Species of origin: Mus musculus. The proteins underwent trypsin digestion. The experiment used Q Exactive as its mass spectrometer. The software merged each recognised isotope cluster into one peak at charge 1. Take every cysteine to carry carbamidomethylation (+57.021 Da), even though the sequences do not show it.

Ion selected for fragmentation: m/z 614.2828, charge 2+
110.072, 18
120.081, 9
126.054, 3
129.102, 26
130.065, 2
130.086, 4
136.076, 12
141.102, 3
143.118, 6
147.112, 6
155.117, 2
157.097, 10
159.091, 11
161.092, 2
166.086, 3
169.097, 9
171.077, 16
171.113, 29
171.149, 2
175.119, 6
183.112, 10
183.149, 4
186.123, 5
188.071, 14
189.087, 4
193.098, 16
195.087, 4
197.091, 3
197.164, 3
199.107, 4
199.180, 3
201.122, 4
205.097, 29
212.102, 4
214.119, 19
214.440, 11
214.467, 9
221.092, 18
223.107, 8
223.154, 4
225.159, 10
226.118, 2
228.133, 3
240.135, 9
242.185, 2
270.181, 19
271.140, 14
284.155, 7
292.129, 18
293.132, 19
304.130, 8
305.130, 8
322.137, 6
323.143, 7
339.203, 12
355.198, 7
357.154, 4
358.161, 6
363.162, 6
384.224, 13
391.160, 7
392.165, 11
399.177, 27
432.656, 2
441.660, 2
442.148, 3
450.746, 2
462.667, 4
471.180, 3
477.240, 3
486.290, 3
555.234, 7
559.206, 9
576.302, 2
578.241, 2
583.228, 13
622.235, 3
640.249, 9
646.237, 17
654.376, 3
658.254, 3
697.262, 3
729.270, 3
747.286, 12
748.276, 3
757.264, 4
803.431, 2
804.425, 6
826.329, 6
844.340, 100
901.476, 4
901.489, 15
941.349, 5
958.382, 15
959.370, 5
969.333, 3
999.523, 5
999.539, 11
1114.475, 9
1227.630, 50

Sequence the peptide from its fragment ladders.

The precursor's neutral mass is 1226.551 Da, given m/z 614.2828 and charge 2+.

The y series is read from the C-terminus and starts from water plus a proton (19.018):
y1 205.097: +186.079 = W
y3 399.177: +194.080 = possibly G + H
y4 559.206: +160.029 = C(+57.02)
y5 646.237: +87.031 = S
y6 747.286: +101.049 = T
y7 844.340: +97.054 = P
y8 958.382: +114.042 = N
y 1114.475: +156.093 = possibly R, or G + V
Gap from the last y ion to MH+: 113.08 = L/I

The b-ion series, read from the N-terminus, with a start of 1.007 (one proton):
b2 171.113: +170.106 = possibly A + V, or G + L/I
b3 270.181: +99.068 = V
b4 384.224: +114.043 = N

The complement of y 1114.475 lies 57.02 from b 171.113: G

Combined: LGVNPTSC[194.080]W. These steps give only the mass of each gap. Leu and Ile weigh the same, so both are written L.

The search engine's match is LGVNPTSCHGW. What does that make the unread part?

- HG: calculated 194.080, observed 194.080
The peptide's calculated mass is 1226.550 Da.

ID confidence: 99%
Fragment annotation: immonium H (110.07), a2+ (143.12), immonium W (159.09), b2+ (171.11), y1+ (205.10), a3+ (242.19), b3+ (270.18), int. GVN (271.14), b4+ (384.22), y3+ (399.18), int. SCHG (442.15), y8-NH3++ (471.18), y4+ (559.21), int. PTSCH (583.23), int. PTSCHG (640.25), y5+ (646.24), y6-H2O+ (729.27), y6+ (747.29), y7-H2O+ (826.33), y7+ (844.34), y8-NH3+ (941.35), y8+ (958.38), y10+ (1114.48)